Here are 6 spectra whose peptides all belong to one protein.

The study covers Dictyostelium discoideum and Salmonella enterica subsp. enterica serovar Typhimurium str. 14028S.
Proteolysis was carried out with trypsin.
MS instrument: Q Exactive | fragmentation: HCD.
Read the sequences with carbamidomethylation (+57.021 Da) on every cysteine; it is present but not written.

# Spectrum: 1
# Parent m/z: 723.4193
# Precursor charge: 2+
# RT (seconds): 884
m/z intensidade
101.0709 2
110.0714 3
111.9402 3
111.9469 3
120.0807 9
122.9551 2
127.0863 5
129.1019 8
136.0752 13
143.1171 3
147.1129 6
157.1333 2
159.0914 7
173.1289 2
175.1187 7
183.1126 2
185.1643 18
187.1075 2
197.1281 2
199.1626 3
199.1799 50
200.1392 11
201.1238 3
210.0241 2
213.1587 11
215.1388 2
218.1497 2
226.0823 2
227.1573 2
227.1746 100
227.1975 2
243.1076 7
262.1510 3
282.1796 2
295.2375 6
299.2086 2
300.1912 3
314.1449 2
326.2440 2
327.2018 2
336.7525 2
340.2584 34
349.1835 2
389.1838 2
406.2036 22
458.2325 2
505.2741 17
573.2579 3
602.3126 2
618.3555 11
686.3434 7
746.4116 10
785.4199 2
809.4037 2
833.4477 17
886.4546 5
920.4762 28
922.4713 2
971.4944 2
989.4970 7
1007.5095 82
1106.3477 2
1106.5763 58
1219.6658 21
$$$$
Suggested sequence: LLIVSSSQLVGSSR
Est. probability: 99%
Other possibilities: none
Fragment assignments:
175.1187: y1
262.1510: y2
349.1835: y3
406.2036: y4
505.2741: y5
618.3555: y6
746.4116: y7
833.4477: y8
920.4762: y9
1007.5095: y10
1106.5763: y11
1219.6658: y12
227.1746: b2
340.2584: b3
989.4970: y10-H2O
199.1799: a2
185.1643: IV-CO internal
187.1075: VS internal
213.1587: IV internal
282.1796: IVS-H2O internal
300.1912: IVS internal
326.2440: LIV internal
101.0709: Imm-Q

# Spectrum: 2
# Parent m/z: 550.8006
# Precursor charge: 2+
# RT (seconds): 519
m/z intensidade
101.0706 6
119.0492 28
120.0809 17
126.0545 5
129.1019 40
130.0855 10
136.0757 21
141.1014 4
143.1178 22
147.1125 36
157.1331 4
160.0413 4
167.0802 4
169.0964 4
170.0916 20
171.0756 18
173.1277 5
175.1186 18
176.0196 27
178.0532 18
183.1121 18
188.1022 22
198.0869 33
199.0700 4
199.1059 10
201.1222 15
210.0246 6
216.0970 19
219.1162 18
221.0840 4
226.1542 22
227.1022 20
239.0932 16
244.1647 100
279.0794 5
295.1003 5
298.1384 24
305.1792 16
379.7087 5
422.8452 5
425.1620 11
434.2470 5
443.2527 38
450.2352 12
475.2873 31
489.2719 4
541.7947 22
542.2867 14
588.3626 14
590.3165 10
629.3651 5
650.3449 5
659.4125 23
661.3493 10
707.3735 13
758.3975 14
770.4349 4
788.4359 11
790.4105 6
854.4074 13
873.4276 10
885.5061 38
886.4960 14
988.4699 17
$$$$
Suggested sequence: QSPEAIGISAK
Est. probability: 99%
Other possibilities: none
Fragment assignments:
147.1125: y1
305.1792: y3
475.2873: y5
588.3626: y6
659.4125: y7
788.4359: y8
885.5061: y9
443.2527: y9²⁺
216.0970: b2
129.1019: y1-H2O
130.0855: y1-NH3
201.1222: y2-NH3
770.4349: y8-H2O
434.2470: y9-H2O²⁺
198.0869: b2-H2O
199.0700: b2-NH3
425.1620: b4-NH3
101.0706: a1
188.1022: a2
541.7947: precursor-H2O²⁺
542.2867: precursor-NH3²⁺
298.1384: PEA internal

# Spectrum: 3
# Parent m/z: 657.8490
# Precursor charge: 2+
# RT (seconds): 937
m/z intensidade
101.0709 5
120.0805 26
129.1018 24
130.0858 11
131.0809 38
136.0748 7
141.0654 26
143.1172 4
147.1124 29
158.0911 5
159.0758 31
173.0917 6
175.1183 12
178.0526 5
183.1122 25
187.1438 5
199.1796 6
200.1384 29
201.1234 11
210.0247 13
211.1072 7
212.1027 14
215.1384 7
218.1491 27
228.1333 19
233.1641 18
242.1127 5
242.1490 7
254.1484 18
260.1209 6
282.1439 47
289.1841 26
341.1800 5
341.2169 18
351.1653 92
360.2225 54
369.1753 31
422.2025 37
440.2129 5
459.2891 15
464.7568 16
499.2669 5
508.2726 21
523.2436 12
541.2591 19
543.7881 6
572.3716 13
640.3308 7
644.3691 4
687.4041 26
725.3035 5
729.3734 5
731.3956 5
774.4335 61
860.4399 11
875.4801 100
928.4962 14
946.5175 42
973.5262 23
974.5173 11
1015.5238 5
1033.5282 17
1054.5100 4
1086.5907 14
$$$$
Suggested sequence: [-17.0265]-QVASATSDLVAAAK
Est. probability: 99%
Other possibilities: none
Fragment assignments:
147.1124: y1
218.1491: y2
289.1841: y3
360.2225: y4
459.2891: y5
572.3716: y6
687.4041: y7
774.4335: y8
875.4801: y9
946.5175: y10
211.1072: b2
282.1439: b3
369.1753: b4
440.2129: b5
541.2591: b6
129.1018: y1-H2O
130.0858: y1-NH3
200.1384: y2-H2O
201.1234: y2-NH3
464.7568: y10-H2O²⁺
508.2726: y11-H2O²⁺
543.7881: y12-H2O²⁺
351.1653: b4-H2O
422.2025: b5-H2O
523.2436: b6-H2O
725.3035: b8-H2O
183.1122: a2
254.1484: a3
341.1800: a4
131.0809: AS-CO internal
141.0654: AS-H2O internal
159.0758: AS internal
173.0917: AT internal
242.1127: SAT-H2O internal
242.1490: VAA internal
260.1209: SAT internal
101.0709: Imm-Q

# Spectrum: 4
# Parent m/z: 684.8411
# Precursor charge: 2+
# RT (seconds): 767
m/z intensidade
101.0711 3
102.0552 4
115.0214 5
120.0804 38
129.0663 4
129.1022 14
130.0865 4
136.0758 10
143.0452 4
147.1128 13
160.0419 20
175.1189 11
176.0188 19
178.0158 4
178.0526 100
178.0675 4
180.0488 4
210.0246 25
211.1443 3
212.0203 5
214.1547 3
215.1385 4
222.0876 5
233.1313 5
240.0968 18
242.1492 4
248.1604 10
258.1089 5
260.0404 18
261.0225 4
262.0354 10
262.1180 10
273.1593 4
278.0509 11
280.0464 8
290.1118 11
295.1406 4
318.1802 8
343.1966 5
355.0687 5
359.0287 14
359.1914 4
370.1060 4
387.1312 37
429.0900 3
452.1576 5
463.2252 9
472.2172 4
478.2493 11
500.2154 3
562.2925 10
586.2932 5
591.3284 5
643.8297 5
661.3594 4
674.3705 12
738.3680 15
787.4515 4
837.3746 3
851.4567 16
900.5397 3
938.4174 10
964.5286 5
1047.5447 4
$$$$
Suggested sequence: EQM[+15.9949]LLM[+15.9949]LTETK
Est. probability: 99%
Other possibilities: none
Fragment assignments:
147.1128: y1
248.1604: y2
478.2493: y4
591.3284: y5
738.3680: y6
851.4567: y7
964.5286: y8
258.1089: b2
129.1022: y1-H2O
130.0865: y1-NH3
359.1914: y3-H2O
674.3705: y6-CH4SO
787.4515: y7-CH4SO
900.5397: y8-CH4SO
240.0968: b2-H2O
387.1312: b3-H2O
500.2154: b4-H2O
102.0552: a1
101.0711: Imm-Q

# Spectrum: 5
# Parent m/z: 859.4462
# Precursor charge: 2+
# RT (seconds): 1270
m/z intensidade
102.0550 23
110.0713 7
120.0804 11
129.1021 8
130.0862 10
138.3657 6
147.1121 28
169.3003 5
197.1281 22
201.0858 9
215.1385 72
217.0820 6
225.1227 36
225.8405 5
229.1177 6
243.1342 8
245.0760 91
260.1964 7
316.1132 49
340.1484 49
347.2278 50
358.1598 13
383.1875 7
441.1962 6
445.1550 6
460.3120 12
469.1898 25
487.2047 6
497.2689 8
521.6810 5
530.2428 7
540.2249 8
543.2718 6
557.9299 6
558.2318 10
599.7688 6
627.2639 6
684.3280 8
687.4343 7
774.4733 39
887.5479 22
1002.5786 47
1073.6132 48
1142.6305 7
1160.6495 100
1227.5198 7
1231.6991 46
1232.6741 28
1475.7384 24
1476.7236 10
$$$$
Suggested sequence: ELDEASADISNLLSLK
Est. probability: 99%
Other possibilities: none
Fragment assignments:
147.1121: y1
260.1964: y2
347.2278: y3
460.3120: y4
687.4343: y6
774.4733: y7
887.5479: y8
1002.5786: y9
1073.6132: y10
1160.6495: y11
1231.6991: y12
1475.7384: y14
243.1342: b2
358.1598: b3
487.2047: b4
558.2318: b5
129.1021: y1-H2O
130.0862: y1-NH3
1142.6305: y11-H2O
225.1227: b2-H2O
340.1484: b3-H2O
469.1898: b4-H2O
540.2249: b5-H2O
627.2639: b6-H2O
102.0550: a1
215.1385: a2
530.2428: a5
201.0858: EA internal
217.0820: DE-CO internal
229.1177: LD internal
245.0760: DE internal
316.1132: DEA internal

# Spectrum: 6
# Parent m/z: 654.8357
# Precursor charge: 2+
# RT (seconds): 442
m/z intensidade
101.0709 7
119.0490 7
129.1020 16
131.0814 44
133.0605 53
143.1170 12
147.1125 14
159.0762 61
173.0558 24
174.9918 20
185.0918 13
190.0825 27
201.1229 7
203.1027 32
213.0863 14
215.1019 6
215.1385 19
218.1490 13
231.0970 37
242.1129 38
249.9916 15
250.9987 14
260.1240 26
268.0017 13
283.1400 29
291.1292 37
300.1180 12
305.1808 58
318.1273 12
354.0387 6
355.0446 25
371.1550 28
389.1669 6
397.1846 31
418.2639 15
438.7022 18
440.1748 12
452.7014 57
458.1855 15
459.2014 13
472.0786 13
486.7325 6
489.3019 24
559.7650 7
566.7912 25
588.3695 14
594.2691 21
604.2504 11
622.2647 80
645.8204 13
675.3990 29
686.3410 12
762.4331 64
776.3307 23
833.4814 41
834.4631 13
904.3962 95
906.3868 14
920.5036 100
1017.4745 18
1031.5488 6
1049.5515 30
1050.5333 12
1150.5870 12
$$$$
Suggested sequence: SATESASSVAISAK
Est. probability: 99%
Other possibilities: none
Fragment assignments:
147.1125: y1
218.1490: y2
305.1808: y3
418.2639: y4
489.3019: y5
588.3695: y6
675.3990: y7
762.4331: y8
920.5036: y10
1049.5515: y11
1150.5870: y12
159.0762: b2
260.1240: b3
389.1669: b4
129.1020: y1-H2O
201.1229: y2-NH3
566.7912: y12-H2O²⁺
242.1129: b3-H2O
371.1550: b4-H2O
458.1855: b5-H2O
131.0814: a2
203.1027: TE-CO internal
213.0863: TE-H2O internal
231.0970: TE internal
300.1180: TES-H2O internal
318.1273: TES internal

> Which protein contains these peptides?
Talin-A (talA, P0CE95, Dictyostelium discoideum).